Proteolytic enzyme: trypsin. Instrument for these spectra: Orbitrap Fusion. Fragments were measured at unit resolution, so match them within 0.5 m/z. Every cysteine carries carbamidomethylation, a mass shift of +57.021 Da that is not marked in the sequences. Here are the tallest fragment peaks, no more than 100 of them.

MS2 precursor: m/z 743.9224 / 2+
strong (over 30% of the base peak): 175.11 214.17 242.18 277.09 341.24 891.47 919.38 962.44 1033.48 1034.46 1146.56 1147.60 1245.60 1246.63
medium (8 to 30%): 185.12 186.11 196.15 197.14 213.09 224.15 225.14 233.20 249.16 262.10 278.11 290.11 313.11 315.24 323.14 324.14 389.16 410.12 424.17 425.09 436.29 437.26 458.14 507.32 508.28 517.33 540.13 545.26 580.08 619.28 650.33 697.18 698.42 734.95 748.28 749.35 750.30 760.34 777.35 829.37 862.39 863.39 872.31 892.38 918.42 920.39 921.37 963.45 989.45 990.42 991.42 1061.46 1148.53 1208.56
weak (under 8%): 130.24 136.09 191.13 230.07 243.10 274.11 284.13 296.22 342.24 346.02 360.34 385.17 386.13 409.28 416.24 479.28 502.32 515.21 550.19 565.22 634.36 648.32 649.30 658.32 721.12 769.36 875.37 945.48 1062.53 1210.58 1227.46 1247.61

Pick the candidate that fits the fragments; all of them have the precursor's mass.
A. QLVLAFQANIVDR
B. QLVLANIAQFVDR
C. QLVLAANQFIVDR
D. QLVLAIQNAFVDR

Select C (QLVLAANQFIVDR).

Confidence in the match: confident
Peak labels: y9 at 1033.48 | y10 at 1146.56 | y8 at 962.44 | y9+i at 1034.46 | y10+i at 1147.60 | y11 at 1245.60 | y1 at 175.11 | y11+i at 1246.63 | b3 at 341.24 | y7 at 891.47 | a2 at 214.17 | b2 at 242.18 | b3-NH3 at 324.14 | b2-H2O at 224.15 | y7+i at 892.38 | y8+i at 963.45 | b4-NH3 at 437.26 | y6 at 777.35 | y2 at 290.11 | b3-H2O at 323.14 | p-H2O^2 at 734.95 | y3 at 389.16 | b5-H2O at 507.32 | b4-H2O at 436.29 | y9^2 at 517.33 | a3 at 313.11 | y6-NH3 at 760.34 | y5 at 649.30 | y8-NH3 at 945.48 | y4 at 502.32